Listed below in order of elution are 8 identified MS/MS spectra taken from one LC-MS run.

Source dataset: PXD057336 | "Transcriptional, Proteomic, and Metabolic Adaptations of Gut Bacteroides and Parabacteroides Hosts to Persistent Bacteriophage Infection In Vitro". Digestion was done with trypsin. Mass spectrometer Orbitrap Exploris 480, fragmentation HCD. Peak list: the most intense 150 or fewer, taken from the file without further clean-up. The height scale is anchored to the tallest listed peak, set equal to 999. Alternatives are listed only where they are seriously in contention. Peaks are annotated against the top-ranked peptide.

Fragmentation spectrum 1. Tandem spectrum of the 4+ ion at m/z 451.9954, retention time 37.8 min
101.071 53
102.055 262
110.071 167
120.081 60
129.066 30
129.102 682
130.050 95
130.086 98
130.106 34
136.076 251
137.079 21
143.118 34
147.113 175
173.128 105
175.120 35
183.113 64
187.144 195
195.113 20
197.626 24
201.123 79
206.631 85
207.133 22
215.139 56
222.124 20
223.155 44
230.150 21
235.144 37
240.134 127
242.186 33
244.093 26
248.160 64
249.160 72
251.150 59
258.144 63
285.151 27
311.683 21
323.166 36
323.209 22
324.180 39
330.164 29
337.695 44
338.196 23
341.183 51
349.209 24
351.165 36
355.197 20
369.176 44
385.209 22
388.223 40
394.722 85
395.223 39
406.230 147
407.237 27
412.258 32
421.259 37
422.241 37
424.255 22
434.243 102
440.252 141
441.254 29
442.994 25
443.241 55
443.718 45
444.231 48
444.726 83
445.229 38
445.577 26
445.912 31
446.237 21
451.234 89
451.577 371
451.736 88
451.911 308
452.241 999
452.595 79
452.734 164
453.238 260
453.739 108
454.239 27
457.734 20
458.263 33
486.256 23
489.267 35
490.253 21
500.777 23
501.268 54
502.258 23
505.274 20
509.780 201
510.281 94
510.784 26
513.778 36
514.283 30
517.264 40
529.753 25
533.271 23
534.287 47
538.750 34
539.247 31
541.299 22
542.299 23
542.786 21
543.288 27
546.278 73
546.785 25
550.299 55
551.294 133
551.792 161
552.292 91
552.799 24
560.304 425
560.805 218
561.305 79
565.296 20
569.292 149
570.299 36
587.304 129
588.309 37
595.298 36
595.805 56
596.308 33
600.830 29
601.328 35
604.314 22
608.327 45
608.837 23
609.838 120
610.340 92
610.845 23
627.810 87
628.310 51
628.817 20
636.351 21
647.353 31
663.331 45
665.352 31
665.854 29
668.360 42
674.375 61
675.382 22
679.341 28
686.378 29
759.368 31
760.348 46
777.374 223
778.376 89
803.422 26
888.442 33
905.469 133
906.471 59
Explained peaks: 101.071 = imm Q | 102.055 = a1 | 129.102 = y1-H2O | 130.086 = y1-NH3 | 130.106 = y1-H2O isotope | 147.113 = y1 | 173.128 = int(TV-CO) | 183.113 = int(TV-H2O) | 187.144 = int(TL-CO) | 201.123 = int(TV) | 215.139 = int(TL) | 230.150 = a2 | 240.134 = b2-H2O | 242.186 = int(LK) | 244.093 = int(NE) | 248.160 = y2 | 258.144 = b2 | 285.151 = b5-H2O(2+) | 323.166 = y6-H2O(2+) | 330.164 = int(TVE) | 341.183 = b3-H2O | 349.209 = y3 | 385.209 = b7-H2O(2+) | 388.223 = y4-H2O | 406.230 = y4 | 407.237 = y4 isotope | 440.252 = b4-H2O | 441.254 = b4-H2O isotope | 444.231 = y8-H2O(2+) | 444.726 = y8-NH3(2+) | 445.229 = y8-NH3(2+) isotope | 458.263 = b4 | 486.256 = b13(3+) | 500.777 = y9-H2O(2+) | 501.268 = y9-NH3(2+) | 509.780 = y9(2+) | 510.281 = y9(2+) isotope | 510.784 = y9(2+) 2nd isotope | 517.264 = y5-NH3 | 534.287 = y5 | 551.294 = y10-H2O(2+) | 551.792 = y10-NH3(2+) | 552.292 = y10-NH3(2+) isotope | 552.799 = y10-NH3(2+) 2nd isotope | 560.304 = y10(2+) | 560.805 = y10(2+) isotope | 561.305 = y10(2+) 2nd isotope | 569.292 = b5-H2O | 570.299 = b5-H2O isotope | 587.304 = b5 | 588.309 = b5 isotope | 600.830 = y11-H2O(2+) | 601.328 = y11-NH3(2+) | 609.838 = y11(2+) | 610.340 = y11(2+) isotope | 610.845 = y11(2+) 2nd isotope | 636.351 = b11(2+) | 663.331 = y6 | 665.352 = y12-H2O(2+) | 665.854 = y12-H2O(2+) isotope | 668.360 = b6-H2O | 686.378 = b6 | 759.368 = y7-H2O | 760.348 = y7-NH3 | 777.374 = y7 | 778.376 = y7 isotope | 888.442 = y8-NH3 | 905.469 = y8 | 906.471 = y8 isotope
Putative peptide: EKTVEVTLKNEQGTTK (confidence 99%)
Further peaks fit a co-eluting peptide: HLGIEEGKDQVK [z=3] - 251.150 = b2 | 421.259 = b4 | 489.267 = y4 | 550.299 = b5 | 679.341 = b6 | 803.422 = y7

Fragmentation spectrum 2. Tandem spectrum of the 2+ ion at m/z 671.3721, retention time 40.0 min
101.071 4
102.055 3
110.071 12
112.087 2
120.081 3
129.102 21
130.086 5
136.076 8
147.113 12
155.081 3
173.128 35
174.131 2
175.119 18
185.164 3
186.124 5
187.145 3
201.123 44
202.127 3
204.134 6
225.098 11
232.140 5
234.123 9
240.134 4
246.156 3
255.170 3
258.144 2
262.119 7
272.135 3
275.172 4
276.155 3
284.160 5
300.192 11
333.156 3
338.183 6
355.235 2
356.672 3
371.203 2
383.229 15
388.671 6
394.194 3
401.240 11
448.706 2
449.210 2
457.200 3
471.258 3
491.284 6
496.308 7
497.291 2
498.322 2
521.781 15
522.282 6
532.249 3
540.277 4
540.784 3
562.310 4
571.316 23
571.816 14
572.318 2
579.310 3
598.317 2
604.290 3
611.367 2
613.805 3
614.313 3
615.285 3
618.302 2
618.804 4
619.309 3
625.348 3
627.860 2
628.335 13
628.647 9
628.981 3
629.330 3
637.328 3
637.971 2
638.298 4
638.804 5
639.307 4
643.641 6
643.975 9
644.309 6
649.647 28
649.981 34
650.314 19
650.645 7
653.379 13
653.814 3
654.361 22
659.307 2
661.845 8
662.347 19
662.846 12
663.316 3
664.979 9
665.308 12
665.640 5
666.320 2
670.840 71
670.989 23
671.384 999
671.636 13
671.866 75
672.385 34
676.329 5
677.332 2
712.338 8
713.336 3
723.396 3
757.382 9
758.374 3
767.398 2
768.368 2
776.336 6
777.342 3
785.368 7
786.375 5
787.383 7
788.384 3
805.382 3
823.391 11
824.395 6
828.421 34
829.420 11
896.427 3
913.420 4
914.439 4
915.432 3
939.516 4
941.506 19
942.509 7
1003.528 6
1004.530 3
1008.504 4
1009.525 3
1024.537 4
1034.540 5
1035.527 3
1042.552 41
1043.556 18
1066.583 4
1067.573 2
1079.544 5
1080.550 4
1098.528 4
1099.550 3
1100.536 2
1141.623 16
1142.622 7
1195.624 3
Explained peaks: 102.055 = imm E | 110.071 = imm H | 129.102 = y1-H2O | 130.086 = y1-NH3 | 147.113 = y1 | 173.128 = a2 | 174.131 = a2 isotope | 201.123 = b2 | 202.127 = b2 isotope | 225.098 = int(HS) | 258.144 = y2-H2O | 276.155 = y2 | 300.192 = b3 | 383.229 = b4-H2O | 401.240 = b4 | 471.258 = y8(2+) | 491.284 = y4 | 496.308 = b5-H2O | 521.781 = y9(2+) | 522.282 = y9(2+) isotope | 562.310 = y10-H2O(2+) | 571.316 = y10(2+) | 571.816 = y10(2+) isotope | 572.318 = y10(2+) 2nd isotope | 598.317 = b11(2+) | 627.860 = y11(2+) | 628.335 = y5 | 757.382 = y6 | 828.421 = y7 | 829.420 = y7 isotope | 941.506 = y8 | 942.509 = y8 isotope | 1024.537 = y9-H2O | 1042.552 = y9 | 1043.556 = y9 isotope | 1066.583 = b10 | 1141.623 = y10 | 1142.622 = y10 isotope | 1195.624 = b11
Putative peptide: SLVTIAEHSKEK (confidence 99%)
Further peaks fit a co-eluting peptide: NRGVVM[+15.9949]NPVDHPM[+15.9949]GGGEGR [z=3] - 175.119 = y1 | 232.140 = y2 | 532.249 = y6 | 776.336 = y8 | 787.383 = b7 | 1098.528 = b10

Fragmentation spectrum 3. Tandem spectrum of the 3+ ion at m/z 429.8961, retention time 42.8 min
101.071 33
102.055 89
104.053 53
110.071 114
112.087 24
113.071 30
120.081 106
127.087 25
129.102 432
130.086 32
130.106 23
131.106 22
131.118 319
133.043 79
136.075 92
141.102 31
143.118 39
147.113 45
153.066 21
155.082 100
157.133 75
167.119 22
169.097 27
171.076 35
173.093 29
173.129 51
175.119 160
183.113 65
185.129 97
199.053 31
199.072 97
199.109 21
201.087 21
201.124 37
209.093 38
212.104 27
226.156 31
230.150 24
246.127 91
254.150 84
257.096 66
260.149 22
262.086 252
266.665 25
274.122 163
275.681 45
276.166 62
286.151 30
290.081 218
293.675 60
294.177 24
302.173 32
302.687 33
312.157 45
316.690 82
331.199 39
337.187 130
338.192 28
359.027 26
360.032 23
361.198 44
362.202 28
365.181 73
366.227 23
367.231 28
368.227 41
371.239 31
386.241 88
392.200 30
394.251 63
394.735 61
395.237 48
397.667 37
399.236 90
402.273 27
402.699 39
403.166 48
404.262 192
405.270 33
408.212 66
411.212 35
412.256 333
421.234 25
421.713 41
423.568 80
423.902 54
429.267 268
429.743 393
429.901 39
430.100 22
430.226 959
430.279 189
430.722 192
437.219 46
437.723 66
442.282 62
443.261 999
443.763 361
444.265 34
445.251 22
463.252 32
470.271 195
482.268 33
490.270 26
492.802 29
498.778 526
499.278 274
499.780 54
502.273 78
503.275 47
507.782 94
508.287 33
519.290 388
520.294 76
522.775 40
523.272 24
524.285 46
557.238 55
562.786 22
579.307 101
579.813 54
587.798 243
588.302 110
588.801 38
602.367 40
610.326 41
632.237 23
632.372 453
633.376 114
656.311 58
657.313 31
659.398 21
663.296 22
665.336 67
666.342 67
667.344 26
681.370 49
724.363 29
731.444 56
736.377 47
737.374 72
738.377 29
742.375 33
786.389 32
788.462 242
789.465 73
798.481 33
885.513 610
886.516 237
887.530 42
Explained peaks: 102.055 = imm E | 112.087 = imm R-NH3 | 127.087 = int(PG-CO) | 133.043 = imm C(cam) | 155.082 = int(PG) | 175.119 = y1 | 230.150 = int(KT) | 246.127 = a2 | 254.150 = int(PGV) | 260.149 = y4(2+) | 262.086 = int(C[+57.0215]E-CO) | 274.122 = b2 | 276.166 = y2 | 290.081 = int(C[+57.0215]E) | 316.690 = y5(2+) | 366.227 = y6(2+) | 392.200 = y10(3+) | 394.735 = y7(2+) | 395.237 = y7(2+) isotope | 403.166 = b3 | 404.262 = y3 | 443.261 = y8(2+) | 443.763 = y8(2+) isotope | 444.265 = y8(2+) 2nd isotope | 498.778 = y9-H2O(2+) | 499.278 = y9-H2O(2+) isotope | 499.780 = y9-H2O(2+) 2nd isotope | 507.782 = y9(2+) | 508.287 = y9(2+) isotope | 519.290 = y4 | 520.294 = y4 isotope | 557.238 = b5 | 587.798 = y10(2+) | 588.302 = y10(2+) isotope | 588.801 = y10(2+) 2nd isotope | 632.372 = y5 | 633.376 = y5 isotope | 656.311 = b6 | 657.313 = b6 isotope | 731.444 = y6 | 788.462 = y7 | 789.465 = y7 isotope | 885.513 = y8 | 886.516 = y8 isotope
Putative peptide: LC[+57.0215]EPGVIDKTR (confidence 99%)
Further peaks fit a co-eluting peptide: KLGIHAYGNVGR [z=3] - 445.251 = y4 | 502.273 = y5 | 665.336 = y6 | 736.377 = y7

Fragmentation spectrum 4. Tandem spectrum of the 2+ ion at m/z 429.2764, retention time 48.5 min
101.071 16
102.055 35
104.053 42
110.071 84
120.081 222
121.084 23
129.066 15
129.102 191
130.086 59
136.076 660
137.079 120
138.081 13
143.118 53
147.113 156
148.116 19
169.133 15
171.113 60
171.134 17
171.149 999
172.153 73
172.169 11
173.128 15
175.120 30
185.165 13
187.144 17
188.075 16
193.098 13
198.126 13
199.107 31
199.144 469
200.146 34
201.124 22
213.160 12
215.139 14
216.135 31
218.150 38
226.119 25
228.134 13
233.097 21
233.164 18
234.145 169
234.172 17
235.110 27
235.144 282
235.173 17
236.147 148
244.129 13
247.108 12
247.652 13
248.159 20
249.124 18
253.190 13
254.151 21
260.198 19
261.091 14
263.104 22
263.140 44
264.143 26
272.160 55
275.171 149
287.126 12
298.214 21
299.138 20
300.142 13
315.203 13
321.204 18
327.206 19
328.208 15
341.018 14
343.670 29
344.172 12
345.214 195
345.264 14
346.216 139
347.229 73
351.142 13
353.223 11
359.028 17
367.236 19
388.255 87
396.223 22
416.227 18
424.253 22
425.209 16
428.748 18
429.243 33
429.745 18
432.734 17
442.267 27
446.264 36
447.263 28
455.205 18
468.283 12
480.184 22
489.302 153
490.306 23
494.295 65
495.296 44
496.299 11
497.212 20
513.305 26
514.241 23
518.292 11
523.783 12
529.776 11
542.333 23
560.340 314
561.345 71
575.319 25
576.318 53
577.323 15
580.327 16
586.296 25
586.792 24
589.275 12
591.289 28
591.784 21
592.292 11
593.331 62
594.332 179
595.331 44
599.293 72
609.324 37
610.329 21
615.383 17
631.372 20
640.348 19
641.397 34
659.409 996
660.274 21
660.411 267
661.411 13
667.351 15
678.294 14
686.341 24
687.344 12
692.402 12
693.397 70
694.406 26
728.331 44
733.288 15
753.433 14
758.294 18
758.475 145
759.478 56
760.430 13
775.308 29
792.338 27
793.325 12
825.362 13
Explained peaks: 101.071 = int(GA-CO) | 129.066 = int(GA) | 129.102 = y1-H2O | 130.086 = y1-NH3 | 143.118 = int(VA-CO) | 147.113 = y1 | 148.116 = y1 isotope | 171.113 = int(VA) | 171.149 = a2 | 172.153 = a2 isotope | 187.144 = int(TL-CO) | 199.144 = b2 | 200.146 = b2 isotope | 201.124 = y2-NH3 | 215.139 = int(TL) | 218.150 = y2 | 272.160 = y6-NH3(2+) | 275.171 = y3 | 298.214 = b3 | 321.204 = y7-H2O(2+) | 388.255 = y4 | 489.302 = y5 | 490.306 = y5 isotope | 542.333 = y6-H2O | 560.340 = y6 | 561.345 = y6 isotope | 641.397 = y7-H2O | 659.409 = y7 | 660.411 = y7 isotope | 661.411 = y7 2nd isotope | 758.475 = y8 | 759.478 = y8 isotope
Putative peptide: VVVATLGAK (confidence 99%)
Further peaks fit a co-eluting peptide: YVFTPTK [z=2] - 248.159 = y2 | 263.140 = b2 | 345.214 = y3 | 446.264 = y4 | 593.331 = y5 | 692.402 = y6

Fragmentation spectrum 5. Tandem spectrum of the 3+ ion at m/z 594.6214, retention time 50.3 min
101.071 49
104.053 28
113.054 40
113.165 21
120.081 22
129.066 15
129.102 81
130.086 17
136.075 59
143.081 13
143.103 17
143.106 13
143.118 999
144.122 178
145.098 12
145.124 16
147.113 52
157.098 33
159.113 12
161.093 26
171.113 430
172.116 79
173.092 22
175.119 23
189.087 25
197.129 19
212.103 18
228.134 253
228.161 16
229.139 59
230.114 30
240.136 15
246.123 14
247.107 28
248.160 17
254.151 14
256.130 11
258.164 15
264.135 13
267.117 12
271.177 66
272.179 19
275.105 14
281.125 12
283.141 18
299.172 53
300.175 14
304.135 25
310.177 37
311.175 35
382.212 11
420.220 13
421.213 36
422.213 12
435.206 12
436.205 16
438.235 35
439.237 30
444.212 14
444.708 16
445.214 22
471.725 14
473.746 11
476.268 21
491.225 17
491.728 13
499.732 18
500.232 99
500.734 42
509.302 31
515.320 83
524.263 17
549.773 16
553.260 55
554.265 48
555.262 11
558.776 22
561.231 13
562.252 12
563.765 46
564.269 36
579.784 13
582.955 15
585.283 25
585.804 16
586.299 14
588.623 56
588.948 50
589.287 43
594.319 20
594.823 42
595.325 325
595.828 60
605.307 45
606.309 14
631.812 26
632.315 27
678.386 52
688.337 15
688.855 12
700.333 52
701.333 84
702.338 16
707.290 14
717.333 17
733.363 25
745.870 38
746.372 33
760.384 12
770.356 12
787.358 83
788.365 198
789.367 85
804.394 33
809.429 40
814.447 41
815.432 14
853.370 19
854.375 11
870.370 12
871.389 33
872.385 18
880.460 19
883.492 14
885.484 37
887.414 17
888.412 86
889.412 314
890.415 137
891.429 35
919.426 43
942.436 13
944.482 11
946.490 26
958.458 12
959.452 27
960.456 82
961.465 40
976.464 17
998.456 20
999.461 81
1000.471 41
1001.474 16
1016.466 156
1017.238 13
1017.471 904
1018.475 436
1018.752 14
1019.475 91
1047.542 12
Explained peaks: 101.071 = a1 | 104.053 = imm M | 136.075 = imm Y | 175.119 = y1 | 264.135 = a2 | 275.105 = b2-NH3 | 476.268 = y4 | 524.263 = y9(2+) | 579.784 = y10-NH3(2+) | 588.623 = precursor-H2O(3+) | 588.948 = precursor-NH3(3+) | 589.287 = precursor-NH3(3+) isotope | 605.307 = y5 | 606.309 = y5 isotope | 631.812 = y11(2+) | 632.315 = y11(2+) isotope | 717.333 = b6-H2O | 733.363 = y6 | 745.870 = y13(2+) | 746.372 = y13(2+) isotope | 804.394 = y7 | 891.429 = precursor(2+) | 919.426 = y8 | 960.456 = b8-H2O | 961.465 = b8-H2O isotope | 1047.542 = y9
Putative peptide: QYDLSQKDAQEAMVR (confidence 90%)
Further peaks fit a co-eluting peptide: AVGATSFDQYK [z=2] - 147.113 = y1 | 171.113 = b2 | 228.134 = b3 | 299.172 = b4 | 310.177 = y2 | 438.235 = y3 | 553.260 = y4 | 700.333 = y5 | 787.358 = y6 | 888.412 = y7 | 959.452 = y8 | 1016.466 = y9

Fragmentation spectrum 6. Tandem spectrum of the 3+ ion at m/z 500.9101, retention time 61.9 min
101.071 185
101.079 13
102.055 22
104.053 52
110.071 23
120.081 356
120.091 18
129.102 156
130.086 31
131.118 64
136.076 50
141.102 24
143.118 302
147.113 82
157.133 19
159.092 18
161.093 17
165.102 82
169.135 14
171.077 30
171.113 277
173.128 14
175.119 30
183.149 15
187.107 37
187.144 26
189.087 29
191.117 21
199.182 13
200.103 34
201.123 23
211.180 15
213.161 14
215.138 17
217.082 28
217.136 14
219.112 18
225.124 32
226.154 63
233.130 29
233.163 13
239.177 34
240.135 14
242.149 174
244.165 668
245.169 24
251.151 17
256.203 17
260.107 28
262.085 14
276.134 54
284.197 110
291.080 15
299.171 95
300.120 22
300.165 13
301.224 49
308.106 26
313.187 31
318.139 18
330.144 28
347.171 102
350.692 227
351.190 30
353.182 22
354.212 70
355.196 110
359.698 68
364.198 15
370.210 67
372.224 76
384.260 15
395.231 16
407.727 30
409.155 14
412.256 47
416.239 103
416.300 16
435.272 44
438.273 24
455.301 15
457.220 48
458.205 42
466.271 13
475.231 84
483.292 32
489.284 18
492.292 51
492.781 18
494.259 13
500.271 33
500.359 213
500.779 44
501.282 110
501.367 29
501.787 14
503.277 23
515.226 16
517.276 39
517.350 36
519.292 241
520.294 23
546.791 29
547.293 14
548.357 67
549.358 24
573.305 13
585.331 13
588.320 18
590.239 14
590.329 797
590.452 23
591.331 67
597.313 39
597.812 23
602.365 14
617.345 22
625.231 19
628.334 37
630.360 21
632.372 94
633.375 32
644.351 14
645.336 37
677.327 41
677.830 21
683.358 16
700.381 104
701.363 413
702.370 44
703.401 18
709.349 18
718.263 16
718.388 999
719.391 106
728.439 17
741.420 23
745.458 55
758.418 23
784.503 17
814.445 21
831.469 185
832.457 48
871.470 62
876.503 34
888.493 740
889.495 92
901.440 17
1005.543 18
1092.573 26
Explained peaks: 102.055 = imm E | 104.053 = imm M | 120.081 = imm F | 129.102 = y1-H2O | 130.086 = y1-NH3 | 147.113 = y1 | 308.106 = b2 | 409.155 = b3 | 416.300 = y3 | 503.277 = y8(2+) | 517.350 = y4 | 546.791 = y9(2+) | 547.293 = y9(2+) isotope | 597.313 = y10(2+) | 597.812 = y10(2+) isotope | 625.231 = b5 | 632.372 = y5 | 633.375 = y5 isotope | 677.327 = y11(2+) | 677.830 = y11(2+) isotope | 728.439 = y6-NH3 | 745.458 = y6 | 876.503 = y7 | 1005.543 = y8 | 1092.573 = y9
Putative peptide: FC[+57.0215]TSEMLDTIRK (confidence 90%)
Further peaks fit a co-eluting peptide: LGIQAFQPK [z=2] - 171.113 = b2 | 244.165 = y2 | 284.197 = b3 | 372.224 = y3 | 412.256 = b4 | 483.292 = b5 | 519.292 = y4 | 590.329 = y5 | 630.360 = b6 | 718.388 = y6 | 758.418 = b7 | 831.469 = y7 | 888.493 = y8

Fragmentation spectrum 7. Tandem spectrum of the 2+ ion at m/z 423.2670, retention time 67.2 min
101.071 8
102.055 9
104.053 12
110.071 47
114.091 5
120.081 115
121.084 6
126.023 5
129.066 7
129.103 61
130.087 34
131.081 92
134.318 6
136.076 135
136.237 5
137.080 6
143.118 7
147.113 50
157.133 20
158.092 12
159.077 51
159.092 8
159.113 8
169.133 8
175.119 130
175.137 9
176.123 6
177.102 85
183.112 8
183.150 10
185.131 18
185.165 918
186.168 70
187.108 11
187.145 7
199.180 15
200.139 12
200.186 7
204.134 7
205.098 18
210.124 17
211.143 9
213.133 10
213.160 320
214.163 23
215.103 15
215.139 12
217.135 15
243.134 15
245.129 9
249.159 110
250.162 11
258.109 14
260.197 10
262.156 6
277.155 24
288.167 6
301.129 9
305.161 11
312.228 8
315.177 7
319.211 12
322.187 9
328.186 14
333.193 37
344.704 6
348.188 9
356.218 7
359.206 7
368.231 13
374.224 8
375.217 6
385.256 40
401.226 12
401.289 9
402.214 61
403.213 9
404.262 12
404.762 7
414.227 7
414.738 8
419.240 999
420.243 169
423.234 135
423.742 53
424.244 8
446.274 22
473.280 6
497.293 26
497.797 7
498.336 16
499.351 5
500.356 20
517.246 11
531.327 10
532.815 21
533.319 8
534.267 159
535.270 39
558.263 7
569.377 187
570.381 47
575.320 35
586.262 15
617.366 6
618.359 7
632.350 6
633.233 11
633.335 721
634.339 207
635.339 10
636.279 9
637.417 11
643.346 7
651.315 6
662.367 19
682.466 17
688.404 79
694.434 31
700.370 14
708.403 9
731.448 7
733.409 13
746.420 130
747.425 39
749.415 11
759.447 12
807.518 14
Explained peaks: 136.076 = imm Y | 137.080 = imm Y isotope | 158.092 = y1-NH3 | 175.119 = y1 | 176.123 = y1 isotope | 249.159 = a2 | 250.162 = a2 isotope | 277.155 = b2 | 348.188 = b3 | 368.231 = y3-NH3 | 385.256 = y3 | 498.336 = y4 | 569.377 = y5 | 570.381 = y5 isotope | 682.466 = y6
Putative peptide: YIAIPLR (confidence 90%)
Further peaks fit a co-eluting peptide: VIVDPFR [z=2] - 213.160 = b2 | 312.228 = b3 | 322.187 = y2 | 419.240 = y3 | 534.267 = y4 | 633.335 = y5 | 746.420 = y6

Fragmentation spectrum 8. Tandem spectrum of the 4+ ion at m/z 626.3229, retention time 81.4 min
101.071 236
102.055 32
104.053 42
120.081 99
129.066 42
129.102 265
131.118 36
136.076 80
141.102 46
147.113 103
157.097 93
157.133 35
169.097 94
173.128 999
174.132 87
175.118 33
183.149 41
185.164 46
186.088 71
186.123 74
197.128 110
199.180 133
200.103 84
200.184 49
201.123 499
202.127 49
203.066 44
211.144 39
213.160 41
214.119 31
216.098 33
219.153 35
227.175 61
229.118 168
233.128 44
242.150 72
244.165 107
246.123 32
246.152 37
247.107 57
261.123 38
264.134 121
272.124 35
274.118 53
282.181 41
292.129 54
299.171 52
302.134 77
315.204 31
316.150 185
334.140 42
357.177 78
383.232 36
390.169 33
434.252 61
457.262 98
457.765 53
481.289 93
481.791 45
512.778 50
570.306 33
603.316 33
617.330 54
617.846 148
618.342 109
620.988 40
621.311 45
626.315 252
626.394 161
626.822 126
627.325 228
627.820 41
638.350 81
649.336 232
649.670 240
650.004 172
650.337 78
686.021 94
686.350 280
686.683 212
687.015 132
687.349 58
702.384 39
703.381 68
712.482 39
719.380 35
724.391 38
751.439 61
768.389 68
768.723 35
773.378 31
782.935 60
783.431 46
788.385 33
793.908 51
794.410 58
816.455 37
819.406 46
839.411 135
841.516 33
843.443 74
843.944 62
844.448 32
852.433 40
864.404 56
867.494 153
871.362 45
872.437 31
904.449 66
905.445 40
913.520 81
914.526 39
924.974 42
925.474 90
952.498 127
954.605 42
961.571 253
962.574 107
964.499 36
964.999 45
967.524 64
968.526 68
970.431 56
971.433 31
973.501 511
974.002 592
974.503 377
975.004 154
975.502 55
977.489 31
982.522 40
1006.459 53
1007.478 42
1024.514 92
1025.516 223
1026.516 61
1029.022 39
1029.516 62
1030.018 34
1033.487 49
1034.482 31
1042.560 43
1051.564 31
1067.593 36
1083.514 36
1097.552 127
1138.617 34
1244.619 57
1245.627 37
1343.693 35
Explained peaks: 101.071 = imm Q | 102.055 = imm E | 104.053 = imm M | 129.102 = y1-H2O | 136.076 = imm Y | 141.102 = int(AP-CO) | 147.113 = y1 | 169.097 = int(AP) | 173.128 = a2 | 174.132 = a2 isotope | 183.149 = int(PL-CO) | 201.123 = b2 | 202.127 = b2 isotope | 203.066 = int(SD) | 211.144 = int(PL) | 229.118 = int(LD) | 233.128 = int(PY-CO) | 242.150 = int(LQ) | 244.165 = y2 | 261.123 = int(PY) | 302.134 = int(VSD) | 315.204 = y3 | 316.150 = b3 | 357.177 = int(DLQ) | 457.262 = y8(2+) | 457.765 = y8(2+) isotope | 512.778 = y9-H2O(2+) | 603.316 = int(PYVDK) | 649.336 = y17(3+) | 649.670 = y17(3+) isotope | 650.004 = y17(3+) 2nd isotope | 650.337 = y17(3+) 3rd isotope | 686.350 = y6-NH3 | 687.349 = y6-NH3 isotope | 702.384 = int(PYVDKV) | 703.381 = y6 | 793.908 = y14(2+) | 794.410 = y14(2+) isotope | 843.443 = y15(2+) | 843.944 = y15(2+) isotope | 844.448 = y15(2+) 2nd isotope | 913.520 = y8 | 914.526 = y8 isotope | 924.974 = y16(2+) | 925.474 = y16(2+) isotope | 964.499 = y17-H2O(2+) | 964.999 = y17-H2O(2+) isotope | 973.501 = y17(2+) | 974.002 = y17(2+) isotope | 974.503 = y17(2+) 2nd isotope | 975.004 = y17(2+) 3rd isotope | 1029.022 = y18-NH3(2+) | 1029.516 = y18-NH3(2+) isotope | 1030.018 = y18-NH3(2+) 2nd isotope | 1042.560 = y9 | 1244.619 = y11 | 1245.627 = y11 isotope | 1343.693 = y12
Putative peptide: SLDLQPYVDKVSDEPLMKEAPK (confidence 99%)